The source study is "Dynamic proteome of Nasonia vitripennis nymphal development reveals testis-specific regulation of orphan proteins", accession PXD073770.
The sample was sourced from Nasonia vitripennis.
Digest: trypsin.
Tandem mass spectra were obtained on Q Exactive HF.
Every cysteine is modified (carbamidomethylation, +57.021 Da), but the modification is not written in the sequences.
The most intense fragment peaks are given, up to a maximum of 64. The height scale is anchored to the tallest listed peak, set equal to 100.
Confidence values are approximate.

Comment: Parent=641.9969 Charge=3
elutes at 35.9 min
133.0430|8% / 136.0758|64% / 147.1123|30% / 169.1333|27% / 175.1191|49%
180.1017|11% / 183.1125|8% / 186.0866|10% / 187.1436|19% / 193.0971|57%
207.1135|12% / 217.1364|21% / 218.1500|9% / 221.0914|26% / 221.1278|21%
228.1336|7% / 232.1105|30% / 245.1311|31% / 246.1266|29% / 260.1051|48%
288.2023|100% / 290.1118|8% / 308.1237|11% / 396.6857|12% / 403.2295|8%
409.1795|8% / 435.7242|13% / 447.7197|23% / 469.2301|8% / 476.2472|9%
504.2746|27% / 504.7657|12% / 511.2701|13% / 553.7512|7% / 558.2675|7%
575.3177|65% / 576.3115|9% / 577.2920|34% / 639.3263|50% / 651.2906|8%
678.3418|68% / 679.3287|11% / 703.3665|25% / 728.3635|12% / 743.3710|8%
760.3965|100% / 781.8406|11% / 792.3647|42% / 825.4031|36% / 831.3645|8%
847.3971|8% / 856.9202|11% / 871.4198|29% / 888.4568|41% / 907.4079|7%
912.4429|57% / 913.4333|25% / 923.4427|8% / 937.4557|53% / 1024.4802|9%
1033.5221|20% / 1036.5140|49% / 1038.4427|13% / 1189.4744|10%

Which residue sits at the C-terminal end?
Residue: arginine (R).

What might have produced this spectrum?
IM(+15.99)IHQPSGGVQGQATDIR (0.98)

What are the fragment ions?
175.1191 = y1 | 288.2023 = y2 | 403.2295 = y3 | 435.7242 = y8-H2O(2+) | 469.2301 = b9(2+) | 504.2746 = y4 | 511.2701 = b4 | 575.3177 = y5 | 639.3263 = b5 | 703.3665 = y6 | 743.3710 = y7-NH3 | 760.3965 = y7 | 871.4198 = y8-NH3 | 888.4568 = y8 | 937.4557 = b9 | 1036.5140 = b10